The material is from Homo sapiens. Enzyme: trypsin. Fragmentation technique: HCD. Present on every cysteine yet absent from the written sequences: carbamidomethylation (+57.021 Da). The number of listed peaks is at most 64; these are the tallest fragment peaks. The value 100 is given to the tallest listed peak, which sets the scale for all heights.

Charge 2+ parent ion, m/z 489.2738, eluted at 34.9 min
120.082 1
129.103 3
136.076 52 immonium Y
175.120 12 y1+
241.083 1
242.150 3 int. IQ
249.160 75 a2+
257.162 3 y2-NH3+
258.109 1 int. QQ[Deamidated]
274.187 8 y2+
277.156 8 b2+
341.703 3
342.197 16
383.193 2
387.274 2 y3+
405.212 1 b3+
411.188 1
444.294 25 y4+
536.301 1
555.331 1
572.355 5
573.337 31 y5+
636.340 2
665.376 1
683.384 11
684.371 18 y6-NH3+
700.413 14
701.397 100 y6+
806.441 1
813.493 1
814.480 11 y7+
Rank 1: YIQQ[Deamidated]GLVR (almost certain, 98%)
Formula: C44H72N12O13
Theoretical neutral mass: 976.5342 Da
Error: -1.2 ppm
Intensity explained: 84%
From protein: Guanine nucleotide exchange factor for Rab-3A (RAB3IL1, Q8TBN0)
Location: 346-353
Neutral mass: 976.533 Da
Order taken from the database: none